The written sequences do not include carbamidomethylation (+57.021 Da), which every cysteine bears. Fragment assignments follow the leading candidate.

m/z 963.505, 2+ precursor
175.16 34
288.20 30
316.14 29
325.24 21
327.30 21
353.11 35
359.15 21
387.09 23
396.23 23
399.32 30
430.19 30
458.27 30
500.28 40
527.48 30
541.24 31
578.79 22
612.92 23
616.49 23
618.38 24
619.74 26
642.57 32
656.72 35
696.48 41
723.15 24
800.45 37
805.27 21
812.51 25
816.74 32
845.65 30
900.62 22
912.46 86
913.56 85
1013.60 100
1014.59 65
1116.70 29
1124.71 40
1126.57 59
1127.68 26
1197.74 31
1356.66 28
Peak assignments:
175.16	y1+
288.20	y2+
912.46	y8+
1013.60	y9+
1126.57	y10+
1197.74	y11+
353.11	b4+
800.45	b9+
325.24	a4+
500.28	y4+ or b5+
642.57	b7+ or y12++
1127.68	y10+ 13C
Call: ALPAFAASALTPEGEPDIR
Est. probability: 99%
Mods: none | Molecular formula: C86H136N22O28 | Calculated mass: 1924.9894 Da | Matched intensity: 38% | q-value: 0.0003 | Measured neutral mass: 1924.995 Da | Residues the ladder does not order: A1-A4, F5-S8, P12-D17

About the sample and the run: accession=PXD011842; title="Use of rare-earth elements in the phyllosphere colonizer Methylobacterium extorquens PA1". The sample originates from Methylorubrum extorquens PA1. The study examines how rare-earth elements such as La3+ regulate methanol dehydrogenases and other proteins in the phyllosphere bacterium Methylobacterium extorquens PA1. Proteomes of bacteria recovered from Arabidopsis thaliana leaves (in planta) were compared with those of bacteria grown on plates, and La3+-regulated proteins were identified in defined media. Digested with trypsin. How were the spectra acquired? On Orbitrap Fusion, using HCD. Low-resolution MS/MS; allow 0.5 m/z on fragment masses.